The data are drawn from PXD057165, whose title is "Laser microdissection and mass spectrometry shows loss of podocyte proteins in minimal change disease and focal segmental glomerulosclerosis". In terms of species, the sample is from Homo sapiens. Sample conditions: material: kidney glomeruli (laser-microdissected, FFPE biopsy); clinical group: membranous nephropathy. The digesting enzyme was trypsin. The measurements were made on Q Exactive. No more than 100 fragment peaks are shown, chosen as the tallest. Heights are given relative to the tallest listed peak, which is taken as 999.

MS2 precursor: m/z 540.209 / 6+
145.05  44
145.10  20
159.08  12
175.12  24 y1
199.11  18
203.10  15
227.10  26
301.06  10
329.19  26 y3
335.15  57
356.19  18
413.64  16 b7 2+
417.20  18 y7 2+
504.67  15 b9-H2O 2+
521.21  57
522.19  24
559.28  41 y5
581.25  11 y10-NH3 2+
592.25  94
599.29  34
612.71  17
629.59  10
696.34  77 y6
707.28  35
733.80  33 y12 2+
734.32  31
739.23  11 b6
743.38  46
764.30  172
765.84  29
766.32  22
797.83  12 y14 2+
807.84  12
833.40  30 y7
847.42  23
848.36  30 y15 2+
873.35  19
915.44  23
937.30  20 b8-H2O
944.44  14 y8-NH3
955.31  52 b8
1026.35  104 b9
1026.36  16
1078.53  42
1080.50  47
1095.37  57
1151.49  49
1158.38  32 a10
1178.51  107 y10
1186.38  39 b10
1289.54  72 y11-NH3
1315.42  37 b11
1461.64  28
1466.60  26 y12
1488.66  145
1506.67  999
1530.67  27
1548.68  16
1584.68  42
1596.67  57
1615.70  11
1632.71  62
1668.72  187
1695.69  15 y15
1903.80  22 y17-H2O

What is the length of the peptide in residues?
It has 28 residues.

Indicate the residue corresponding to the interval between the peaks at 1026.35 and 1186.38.
The gap equals 160.03 and corresponds to cysteine (C) with carbamidomethylation, which has a residue mass of 160.03.

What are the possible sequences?
C[+57.0215]SC[+57.0215]HGHSEAC[+57.0215]EPETGAC[+57.0215]QGC[+57.0215]QHHTEGPR, high, 99%